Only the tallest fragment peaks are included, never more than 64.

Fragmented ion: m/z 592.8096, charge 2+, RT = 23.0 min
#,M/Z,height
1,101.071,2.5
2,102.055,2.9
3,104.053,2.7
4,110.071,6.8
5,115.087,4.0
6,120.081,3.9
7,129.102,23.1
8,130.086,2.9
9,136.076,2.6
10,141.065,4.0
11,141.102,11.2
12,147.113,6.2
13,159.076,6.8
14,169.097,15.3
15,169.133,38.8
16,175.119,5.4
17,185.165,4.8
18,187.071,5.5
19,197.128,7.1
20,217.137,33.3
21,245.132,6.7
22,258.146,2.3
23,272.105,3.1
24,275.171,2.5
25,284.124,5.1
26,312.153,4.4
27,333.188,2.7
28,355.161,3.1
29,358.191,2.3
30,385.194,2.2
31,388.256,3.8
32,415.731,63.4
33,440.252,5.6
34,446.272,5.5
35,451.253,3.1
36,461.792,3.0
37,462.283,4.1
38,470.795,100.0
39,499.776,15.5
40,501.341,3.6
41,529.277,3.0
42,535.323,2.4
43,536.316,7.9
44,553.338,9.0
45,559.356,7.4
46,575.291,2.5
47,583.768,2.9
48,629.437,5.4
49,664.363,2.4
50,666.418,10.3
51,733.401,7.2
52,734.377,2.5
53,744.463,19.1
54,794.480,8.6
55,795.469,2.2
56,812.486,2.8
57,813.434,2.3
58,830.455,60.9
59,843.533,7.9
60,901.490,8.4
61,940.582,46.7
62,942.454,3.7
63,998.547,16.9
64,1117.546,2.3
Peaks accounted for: 175.119 y1 | 333.188 y3 | 446.272 y4 | 559.356 y5 | 733.401 y6 | 830.455 y7 | 415.731 y7^2 | 901.490 y8 | 451.253 y8^2 | 998.547 y9 | 499.776 y9^2 | 187.071 b2 | 284.124 b3 | 355.161 b4 | 813.434 y7-17 | 159.076 a2 | 102.055 imm E
Assignment: GEPAPC[+71.0371]ILTGR (0.90)
Theoretical neutral mass: 1183.6019 Da
Backbone bonds with an ion: 8 of 10
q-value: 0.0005
From protein: Proline--tRNA ligase (proS, B2UL92)
Taxon: Akkermansia muciniphila
Measured neutral mass: 1183.605 Da

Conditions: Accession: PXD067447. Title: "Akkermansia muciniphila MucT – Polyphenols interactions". Species: Akkermansia muciniphila ATCC BAA-835. Sample details: strain: MucT (ATCC BAA-835); material: cells; medium: basal medium; treatment: vehicle control; time: 21 h. Protein digestion was performed with trypsin. The instrument in this experiment was Orbitrap Exploris 480; ions were fragmented by HCD.